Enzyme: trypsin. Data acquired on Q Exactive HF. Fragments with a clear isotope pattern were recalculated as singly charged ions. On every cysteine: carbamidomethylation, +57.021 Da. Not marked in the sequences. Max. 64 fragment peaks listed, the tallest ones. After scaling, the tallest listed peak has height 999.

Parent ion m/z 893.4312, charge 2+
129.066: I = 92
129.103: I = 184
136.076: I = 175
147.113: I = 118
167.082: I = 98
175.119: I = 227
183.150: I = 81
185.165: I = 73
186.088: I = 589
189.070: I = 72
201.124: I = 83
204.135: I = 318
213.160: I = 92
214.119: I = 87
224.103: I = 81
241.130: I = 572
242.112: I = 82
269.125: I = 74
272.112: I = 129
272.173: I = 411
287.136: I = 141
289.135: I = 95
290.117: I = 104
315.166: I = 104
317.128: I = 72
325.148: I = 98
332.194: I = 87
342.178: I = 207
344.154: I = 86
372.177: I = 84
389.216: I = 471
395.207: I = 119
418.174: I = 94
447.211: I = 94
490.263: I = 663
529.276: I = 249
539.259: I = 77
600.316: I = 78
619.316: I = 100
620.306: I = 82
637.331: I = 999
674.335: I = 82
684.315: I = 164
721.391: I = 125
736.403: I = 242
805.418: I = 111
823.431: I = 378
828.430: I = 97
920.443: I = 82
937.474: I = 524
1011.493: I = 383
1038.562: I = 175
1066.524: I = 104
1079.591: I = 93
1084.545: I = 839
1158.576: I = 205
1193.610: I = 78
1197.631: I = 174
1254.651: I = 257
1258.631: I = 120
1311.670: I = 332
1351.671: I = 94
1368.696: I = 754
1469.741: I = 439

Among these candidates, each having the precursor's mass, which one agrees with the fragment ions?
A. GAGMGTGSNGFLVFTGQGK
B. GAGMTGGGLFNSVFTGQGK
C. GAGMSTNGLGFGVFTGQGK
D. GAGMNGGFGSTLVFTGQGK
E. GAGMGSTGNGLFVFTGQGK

B fits best.

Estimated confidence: secure
Assigned peaks: 637.331 y6, 1084.545 y10, 1368.696 y14, 490.263 y5, 186.088 b3, 937.474 y9, 389.216 y4, 1469.741 y15, 823.431 y8, 1311.670 y13, 204.135 y2, 1254.651 y12, 736.403 y7, 129.103 y1-H2O, 1197.631 y11, 684.315 b9-H2O, 287.136 int TGQ, 147.113 y1, 805.418 y8-H2O, 290.117 int GMT, 315.166 y3-NH3, 619.316 y6-H2O, 289.135 a4, 1351.671 y14-NH3, 418.174 b5, 129.066 b2, 332.194 y3, 344.154 int TGQG, 920.443 y9-NH3, 620.306 y6-NH3, 269.125 int TGQ-H2O, 317.128 b4, 189.070 int GM